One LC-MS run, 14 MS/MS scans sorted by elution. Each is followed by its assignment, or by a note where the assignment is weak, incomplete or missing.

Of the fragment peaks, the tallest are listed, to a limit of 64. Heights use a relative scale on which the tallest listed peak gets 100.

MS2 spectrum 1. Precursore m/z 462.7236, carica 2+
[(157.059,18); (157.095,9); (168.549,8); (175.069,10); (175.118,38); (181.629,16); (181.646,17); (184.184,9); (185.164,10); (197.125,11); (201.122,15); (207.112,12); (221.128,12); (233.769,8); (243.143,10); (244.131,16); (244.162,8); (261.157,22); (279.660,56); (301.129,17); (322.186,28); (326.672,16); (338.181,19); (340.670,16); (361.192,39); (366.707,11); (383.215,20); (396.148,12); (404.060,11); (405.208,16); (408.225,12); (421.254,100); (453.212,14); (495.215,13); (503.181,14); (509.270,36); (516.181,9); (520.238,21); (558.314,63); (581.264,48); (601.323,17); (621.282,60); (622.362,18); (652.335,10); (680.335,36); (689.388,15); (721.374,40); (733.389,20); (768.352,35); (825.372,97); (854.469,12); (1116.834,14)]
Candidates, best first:
1. VGFTDTER (prob. 99%)
Source protein: Heat shock protein SSA2 (SSA2, P10592); Residues: 40-47
What each peak is: 157.095 b_2+; 175.118 y_1+; 405.208 b_4+; 520.238 b_5+; 621.282 b_6+; 768.352 y_6+; 825.372 y_7+

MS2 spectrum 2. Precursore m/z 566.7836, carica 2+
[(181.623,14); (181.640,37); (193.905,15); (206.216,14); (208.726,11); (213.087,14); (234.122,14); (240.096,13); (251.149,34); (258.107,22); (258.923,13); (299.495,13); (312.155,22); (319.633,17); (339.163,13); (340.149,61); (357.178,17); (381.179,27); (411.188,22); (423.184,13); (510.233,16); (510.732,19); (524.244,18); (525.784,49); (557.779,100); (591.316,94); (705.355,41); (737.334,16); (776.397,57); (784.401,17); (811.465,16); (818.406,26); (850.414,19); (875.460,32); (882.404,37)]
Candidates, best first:
1. QEVANPIM(ox)SK (prob. 99%)
Source protein: Heat shock protein SSA2 (SSA2, P10592); Residues: 595-604
What each peak is: 240.096 b_2-H2O+; 258.107 b_2+; 339.163 b_3-H2O+; 340.149 b_3-NH3+; 357.178 b_3+; 381.179 y_3+; 411.188 b_4-NH3+; 524.244 b_5-H2O+; 557.779 parent-H2O++; 591.316 y_5+; 705.355 y_6+; 776.397 y_7+; 811.465 y_8-CH4SO+; 875.460 y_8+; 882.404 b_8-NH3+

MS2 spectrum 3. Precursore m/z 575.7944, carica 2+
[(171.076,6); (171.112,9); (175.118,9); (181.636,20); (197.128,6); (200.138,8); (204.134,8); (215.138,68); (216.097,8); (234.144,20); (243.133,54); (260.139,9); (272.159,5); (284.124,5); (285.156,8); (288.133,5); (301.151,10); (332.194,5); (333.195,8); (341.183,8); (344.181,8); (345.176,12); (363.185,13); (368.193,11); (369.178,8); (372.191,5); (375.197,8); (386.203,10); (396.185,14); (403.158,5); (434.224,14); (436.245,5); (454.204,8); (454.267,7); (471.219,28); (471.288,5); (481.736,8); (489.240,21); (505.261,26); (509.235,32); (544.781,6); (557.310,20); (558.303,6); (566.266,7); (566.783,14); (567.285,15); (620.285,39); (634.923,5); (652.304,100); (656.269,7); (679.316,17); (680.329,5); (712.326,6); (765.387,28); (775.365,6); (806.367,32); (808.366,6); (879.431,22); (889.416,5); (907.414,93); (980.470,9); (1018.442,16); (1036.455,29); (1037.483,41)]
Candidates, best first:
1. LGTNIYNAER (prob. 99%)
What each peak is: 171.112 b_2+; 175.118 y_1+; 272.159 b_3+; 368.193 b_4-H2O+; 369.178 b_4-NH3+; 375.197 y_3+; 386.203 b_4+; 481.736 y_8-H2O++; 489.240 y_4+; 566.783 parent-H2O++; 567.285 parent-NH3++; 652.304 y_5+; 765.387 y_6+; 879.431 y_7+; 980.470 y_8+; 1037.483 y_9+

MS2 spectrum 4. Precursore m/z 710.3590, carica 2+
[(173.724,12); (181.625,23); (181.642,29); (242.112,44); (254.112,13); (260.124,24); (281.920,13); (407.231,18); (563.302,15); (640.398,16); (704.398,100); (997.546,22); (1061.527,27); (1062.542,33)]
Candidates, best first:
1. STAVDNQPTVM(ox)IK (prob. 90%)
Source protein: Endoplasmic reticulum chaperone BiP (KAR2, P16474); Residues: 472-484
What each peak is: 242.112 b_3-H2O+; 260.124 b_3+; 407.231 y_3+; 640.398 y_6-CH4SO+; 704.398 y_6+; 1061.527 y_9+

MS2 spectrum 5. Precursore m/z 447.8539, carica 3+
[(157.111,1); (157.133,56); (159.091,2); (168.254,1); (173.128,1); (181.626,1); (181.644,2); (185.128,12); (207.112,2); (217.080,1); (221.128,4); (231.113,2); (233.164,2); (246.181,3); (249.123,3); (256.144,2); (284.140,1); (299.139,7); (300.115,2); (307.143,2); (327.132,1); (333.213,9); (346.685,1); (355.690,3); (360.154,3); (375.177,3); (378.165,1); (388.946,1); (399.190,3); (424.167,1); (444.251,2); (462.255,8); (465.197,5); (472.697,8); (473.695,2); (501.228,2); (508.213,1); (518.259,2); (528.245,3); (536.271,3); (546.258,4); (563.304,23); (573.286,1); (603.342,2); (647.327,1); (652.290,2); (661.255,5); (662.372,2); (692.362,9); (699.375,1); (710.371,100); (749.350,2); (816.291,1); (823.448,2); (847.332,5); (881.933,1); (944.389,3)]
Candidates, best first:
1. YYAPWC(cam)GHC(cam)K (prob. 90%)
Source protein: Protein disulfide-isomerase (PDI1, P17967); Residues: 401-410
What each peak is: 159.091 imm(W); 299.139 a_2+; 307.143 y_2+; 327.132 b_2+; 424.167 y_6++; 472.697 y_7++; 501.228 y_4+; 508.213 y_8++; 661.255 y_5+; 847.332 y_6+; 944.389 y_7+

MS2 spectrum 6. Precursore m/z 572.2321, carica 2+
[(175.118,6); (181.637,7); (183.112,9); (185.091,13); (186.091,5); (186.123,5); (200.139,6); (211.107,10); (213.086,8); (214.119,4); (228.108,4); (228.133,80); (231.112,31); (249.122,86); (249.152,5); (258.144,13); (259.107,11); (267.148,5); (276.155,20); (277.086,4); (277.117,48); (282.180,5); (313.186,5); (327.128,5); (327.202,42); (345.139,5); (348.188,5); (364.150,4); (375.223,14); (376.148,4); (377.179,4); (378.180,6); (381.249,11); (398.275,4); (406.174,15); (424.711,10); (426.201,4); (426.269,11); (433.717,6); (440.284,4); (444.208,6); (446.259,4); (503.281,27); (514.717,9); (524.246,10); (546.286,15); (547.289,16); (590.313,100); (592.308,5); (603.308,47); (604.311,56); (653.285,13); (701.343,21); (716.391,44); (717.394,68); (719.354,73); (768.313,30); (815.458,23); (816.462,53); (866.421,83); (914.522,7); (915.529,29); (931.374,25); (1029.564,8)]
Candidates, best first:
1. DPYDEFSDR (prob. 90%)
Source protein: ATP-dependent bile acid permease (YBT1, P32386); Residues: 1477-1485
What each peak is: 175.118 y_1+; 185.091 a_2+; 213.086 b_2+; 376.148 b_3+; 377.179 y_3+; 514.717 y_8++; 524.246 y_4+; 653.285 y_5+; 768.313 y_6+; 931.374 y_7+

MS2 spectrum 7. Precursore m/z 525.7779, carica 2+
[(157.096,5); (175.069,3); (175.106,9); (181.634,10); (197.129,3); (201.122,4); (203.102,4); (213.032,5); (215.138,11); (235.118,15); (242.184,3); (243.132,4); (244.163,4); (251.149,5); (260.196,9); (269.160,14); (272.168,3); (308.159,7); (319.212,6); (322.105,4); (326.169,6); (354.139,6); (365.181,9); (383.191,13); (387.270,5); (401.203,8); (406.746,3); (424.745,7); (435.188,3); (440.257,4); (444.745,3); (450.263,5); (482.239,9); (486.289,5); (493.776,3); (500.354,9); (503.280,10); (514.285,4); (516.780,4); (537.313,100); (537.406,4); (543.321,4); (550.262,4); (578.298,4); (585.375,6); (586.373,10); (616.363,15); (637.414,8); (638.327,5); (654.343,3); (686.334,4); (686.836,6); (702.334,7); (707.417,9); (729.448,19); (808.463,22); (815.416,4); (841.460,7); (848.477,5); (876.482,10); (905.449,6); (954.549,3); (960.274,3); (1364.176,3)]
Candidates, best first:
1. SSM(ox)LLNELK (prob. 80%)
What each peak is: 175.069 b_2+; 242.184 y_2-H2O+; 260.196 y_2+; 322.105 b_3+; 435.188 b_4+; 493.776 parent-CH4SO++; 503.280 y_4+; 616.363 y_5+; 729.448 y_6+; 876.482 y_7+

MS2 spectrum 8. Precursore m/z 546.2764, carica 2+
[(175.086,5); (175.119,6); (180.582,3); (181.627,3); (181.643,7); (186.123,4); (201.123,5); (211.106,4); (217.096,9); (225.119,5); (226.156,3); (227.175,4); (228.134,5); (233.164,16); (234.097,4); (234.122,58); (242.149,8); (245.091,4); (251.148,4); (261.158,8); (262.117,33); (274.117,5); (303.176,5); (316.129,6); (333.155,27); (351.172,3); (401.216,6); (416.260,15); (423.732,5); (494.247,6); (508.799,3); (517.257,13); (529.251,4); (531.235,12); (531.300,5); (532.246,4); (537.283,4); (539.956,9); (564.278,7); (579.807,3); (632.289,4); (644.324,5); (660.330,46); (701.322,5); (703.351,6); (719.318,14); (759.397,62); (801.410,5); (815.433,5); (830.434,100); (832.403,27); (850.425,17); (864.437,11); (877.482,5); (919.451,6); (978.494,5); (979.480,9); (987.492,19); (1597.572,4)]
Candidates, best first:
1. NFAVEDLQR (prob. 99%)
Source protein: NADPH-dependent alpha-keto amide reductase (YDL124W, Q07551); Residues: 158-166
What each peak is: 175.119 y_1+; 234.122 a_2+; 242.149 int LQ; 245.091 b_2-NH3+; 262.117 b_2+; 303.176 y_2+; 316.129 b_3-NH3+; 333.155 b_3+; 416.260 y_3+; 660.330 y_5+; 759.397 y_6+; 830.434 y_7+

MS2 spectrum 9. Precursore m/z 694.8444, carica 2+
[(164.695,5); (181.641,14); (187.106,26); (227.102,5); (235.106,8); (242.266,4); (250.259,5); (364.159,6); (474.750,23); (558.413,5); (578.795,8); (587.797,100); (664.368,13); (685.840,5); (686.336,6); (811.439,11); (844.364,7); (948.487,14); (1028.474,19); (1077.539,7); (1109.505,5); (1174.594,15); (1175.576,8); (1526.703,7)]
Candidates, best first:
1. DVPEHFFGELAK (prob. 90%)
Source protein: Elongation factor 3A (YEF3, P16521); Residues: 45-56
What each peak is: 187.106 a_2+; 227.102 int PE; 474.750 y_8++; 578.795 y_10-H2O++; 587.797 y_10++; 664.368 y_6+; 685.840 parent-H2O++; 686.336 parent-NH3++; 811.439 y_7+; 948.487 y_8+; 1077.539 y_9+; 1174.594 y_10+

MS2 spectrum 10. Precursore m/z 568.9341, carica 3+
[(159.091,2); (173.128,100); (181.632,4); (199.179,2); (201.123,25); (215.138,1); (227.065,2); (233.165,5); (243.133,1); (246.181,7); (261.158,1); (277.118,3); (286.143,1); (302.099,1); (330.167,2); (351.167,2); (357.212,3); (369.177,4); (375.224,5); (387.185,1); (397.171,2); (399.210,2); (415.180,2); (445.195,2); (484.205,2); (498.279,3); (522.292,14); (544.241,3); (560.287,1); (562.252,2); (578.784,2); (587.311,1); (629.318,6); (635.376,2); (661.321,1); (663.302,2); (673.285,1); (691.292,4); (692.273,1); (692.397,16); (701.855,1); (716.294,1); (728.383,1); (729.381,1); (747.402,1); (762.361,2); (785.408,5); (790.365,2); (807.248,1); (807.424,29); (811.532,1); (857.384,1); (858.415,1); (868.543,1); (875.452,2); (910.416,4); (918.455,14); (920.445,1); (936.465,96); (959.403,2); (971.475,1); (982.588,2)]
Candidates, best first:
1. QDSFAANWGVMVSHR (prob. 90%)
Source protein: Enolase 2 (ENO2, P00925); Residues: 361-375
What each peak is: 159.091 imm(W); 227.065 b_2-NH3+; 399.210 y_3+; 498.279 y_4+; 578.784 y_10++; 629.318 y_5+; 716.294 b_7-H2O+; 728.383 y_6+; 785.408 y_7+; 959.403 b_9-H2O+; 971.475 y_8+

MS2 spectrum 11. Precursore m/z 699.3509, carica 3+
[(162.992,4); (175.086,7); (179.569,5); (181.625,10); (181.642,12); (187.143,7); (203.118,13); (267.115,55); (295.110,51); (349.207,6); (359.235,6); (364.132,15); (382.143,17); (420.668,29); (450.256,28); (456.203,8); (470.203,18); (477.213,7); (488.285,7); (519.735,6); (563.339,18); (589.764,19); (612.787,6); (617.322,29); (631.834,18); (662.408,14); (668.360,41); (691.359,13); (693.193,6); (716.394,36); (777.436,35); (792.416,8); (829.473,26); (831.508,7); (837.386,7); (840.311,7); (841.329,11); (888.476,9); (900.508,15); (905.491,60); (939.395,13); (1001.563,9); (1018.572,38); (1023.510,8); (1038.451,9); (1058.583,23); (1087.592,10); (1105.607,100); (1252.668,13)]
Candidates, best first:
1. PNGHM(ox)ATDVVGTALVEELAR (prob. 99%)
Source protein: Vacuolar aminopeptidase 1 (APE1, P14904); Residues: 416-435
What each peak is: 359.235 y_3+; 420.668 b_8++; 470.203 b_9++; 488.285 y_4+; 519.735 b_10++; 589.764 b_12-H2O++; 617.322 y_5+; 716.394 y_6+; 829.473 y_7+; 900.508 y_8+; 939.395 b_9+; 1001.563 y_9+; 1038.451 b_10+; 1058.583 y_10+

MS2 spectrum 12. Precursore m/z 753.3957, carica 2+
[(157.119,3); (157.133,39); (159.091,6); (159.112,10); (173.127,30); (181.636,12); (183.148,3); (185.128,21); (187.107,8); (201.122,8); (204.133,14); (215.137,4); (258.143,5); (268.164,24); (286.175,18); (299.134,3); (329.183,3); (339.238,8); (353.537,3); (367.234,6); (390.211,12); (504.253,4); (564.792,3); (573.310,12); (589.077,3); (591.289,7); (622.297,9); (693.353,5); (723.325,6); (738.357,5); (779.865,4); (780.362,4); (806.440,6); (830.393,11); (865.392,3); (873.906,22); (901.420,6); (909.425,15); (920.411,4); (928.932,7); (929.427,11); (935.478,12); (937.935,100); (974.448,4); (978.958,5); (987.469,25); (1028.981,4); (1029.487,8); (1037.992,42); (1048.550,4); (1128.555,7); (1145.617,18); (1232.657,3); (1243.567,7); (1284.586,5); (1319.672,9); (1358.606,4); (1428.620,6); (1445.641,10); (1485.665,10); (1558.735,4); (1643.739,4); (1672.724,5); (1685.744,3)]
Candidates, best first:
1. SVSSPIELNFDAVK (prob. 90%)
Source protein: Cytochrome b-c1 complex subunit 2, mitochondrial (QCR2, P07257); Residues: 331-344
What each peak is: 159.112 a_2+; 187.107 b_2+; 564.792 y_10-NH3++; 573.310 y_10++; 693.353 y_6+; 806.440 y_7+; 935.478 y_8+; 1048.550 y_9+; 1145.617 y_10+; 1232.657 y_11+; 1243.567 b_12-NH3+; 1319.672 y_12+

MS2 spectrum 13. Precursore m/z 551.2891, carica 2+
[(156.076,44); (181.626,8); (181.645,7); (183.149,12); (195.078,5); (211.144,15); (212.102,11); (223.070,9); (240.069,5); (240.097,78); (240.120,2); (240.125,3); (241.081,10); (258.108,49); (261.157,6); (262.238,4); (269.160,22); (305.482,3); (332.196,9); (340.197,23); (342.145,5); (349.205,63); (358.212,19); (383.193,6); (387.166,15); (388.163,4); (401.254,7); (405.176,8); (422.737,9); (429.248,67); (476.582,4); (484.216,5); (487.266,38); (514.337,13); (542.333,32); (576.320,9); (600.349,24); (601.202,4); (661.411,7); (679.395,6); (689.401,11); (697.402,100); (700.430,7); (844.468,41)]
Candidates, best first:
1. EQFPLFAIH (prob. 99%)
What each peak is: 156.076 y_1+; 183.149 int PL-CO; 211.144 int PL; 240.097 b_2-H2O+; 241.081 b_2-NH3+; 258.108 b_2+; 261.157 int LF; 269.160 y_2+; 332.196 int LFA; 340.197 y_3+; 349.205 y_6++; 358.212 int FPL; 387.166 b_3-H2O+; 405.176 b_3+; 422.737 y_7++; 429.248 int PLFA; 484.216 b_4-H2O+; 487.266 y_4+; 542.333 int PLFAI; 600.349 y_5+; 697.402 y_6+; 844.468 y_7+

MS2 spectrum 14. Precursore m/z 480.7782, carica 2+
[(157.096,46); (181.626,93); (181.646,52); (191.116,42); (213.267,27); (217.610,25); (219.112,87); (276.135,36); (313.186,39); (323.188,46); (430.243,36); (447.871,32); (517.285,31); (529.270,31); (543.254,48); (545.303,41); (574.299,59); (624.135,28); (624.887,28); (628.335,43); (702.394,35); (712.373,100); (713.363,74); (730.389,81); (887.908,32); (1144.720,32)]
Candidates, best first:
1. FALGQGVGVI (prob. 70%)
What each peak is: 191.116 a_2+; 219.112 b_2+; 313.186 int GVGV; 517.285 b_5+; 574.299 b_6+; 702.394 a_8+; 712.373 b_8-H2O+; 713.363 b_8-NH3+; 730.389 b_8+

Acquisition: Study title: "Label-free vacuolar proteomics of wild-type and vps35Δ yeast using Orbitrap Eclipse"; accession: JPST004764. Sample species: Saccharomyces cerevisiae. Sample details: strain: BY4741; material: isolated vacuoles; genotype: wild type; time: stationary phase. The proteins were cleaved with trypsin. Setup: Orbitrap Eclipse, HCD.